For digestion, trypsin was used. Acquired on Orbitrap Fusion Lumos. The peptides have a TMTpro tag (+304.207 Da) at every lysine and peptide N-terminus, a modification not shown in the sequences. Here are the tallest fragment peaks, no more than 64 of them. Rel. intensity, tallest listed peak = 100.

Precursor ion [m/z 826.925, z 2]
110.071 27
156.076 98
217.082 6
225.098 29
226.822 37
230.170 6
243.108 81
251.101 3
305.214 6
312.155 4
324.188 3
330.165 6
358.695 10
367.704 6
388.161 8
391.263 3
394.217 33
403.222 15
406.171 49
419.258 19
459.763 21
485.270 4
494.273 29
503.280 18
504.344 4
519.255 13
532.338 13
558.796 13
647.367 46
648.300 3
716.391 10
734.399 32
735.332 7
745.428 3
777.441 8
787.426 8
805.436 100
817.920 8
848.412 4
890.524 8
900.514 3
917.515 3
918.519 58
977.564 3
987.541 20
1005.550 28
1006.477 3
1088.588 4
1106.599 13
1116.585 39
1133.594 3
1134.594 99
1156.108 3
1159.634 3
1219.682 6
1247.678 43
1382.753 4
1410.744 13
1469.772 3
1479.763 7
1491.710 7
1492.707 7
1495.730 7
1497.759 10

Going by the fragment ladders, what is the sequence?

For the precursor at m/z 826.925 in charge state 2+, the neutral mass is 1651.835 Da.

y ladder, starting at 19.018 for water plus a proton, read from the C-terminus:
y1 156.076: +137.058 = H
y2 243.108: +87.032 = S
y3 406.171: +163.063 = Y
y4 519.255: +113.084 = L/I
y5 648.300: +129.045 = E
y6 735.332: +87.032 = S
y7 848.412: +113.080 = L/I
y9 1006.477: +158.065 = tentatively A + S, or G + T, order unknown
Subtracting the last y ion from MH+: 646.37 = residues not identified by this step

b series (read from the N-terminus; start 1.007, a proton):
b1 419.258: +418.251 = N with the terminal +304.21
b2 532.338: +113.080 = L/I
b3 647.367: +115.029 = D
b4 734.399: +87.032 = S
b5 805.436: +71.037 = A
b6 918.519: +113.083 = L/I
b7 1005.550: +87.031 = S
b8 1134.594: +129.044 = E
b9 1247.678: +113.084 = L/I
b10 1410.744: +163.066 = Y
b11 1497.759: +87.015 = S
Step from the final b ion to the whole peptide (MH+ - H2O): 137.07 = H

NLDSALSEIYSH is the matched peptide, and its calculated mass is 1651.838 Da. These steps cannot tell L from I.

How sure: very strong
Assignments: 110.071: H immonium | 156.076: y1 | 217.082: int(SE) | 225.098: y2-H2O | 243.108: y2 | 251.101: int(YS) | 305.214: cleaved tag | 312.155: int(LSE-H2O) | 330.165: int(LSE) | 388.161: y3-H2O | 391.263: a1 | 406.171: y3 | 419.258: b1 | 504.344: a2 | 519.255: y4 | 532.338: b2 | 647.367: b3 | 648.300: y5 | 716.391: b4-H2O | 734.399: b4 | 735.332: y6 | 777.441: a5 | 787.426: b5-H2O | 805.436: b5 | 817.920: prec-H2O++ | 848.412: y7 | 890.524: a6 | 900.514: b6-H2O | 918.519: b6 | 987.541: b7-H2O | 1005.550: b7 | 1006.477: y9 | 1106.599: a8 | 1116.585: b8-H2O | 1134.594: b8 | 1219.682: a9 | 1247.678: b9 | 1382.753: a10 | 1410.744: b10 | 1469.772: a11 | 1479.763: b11-H2O | 1497.759: b11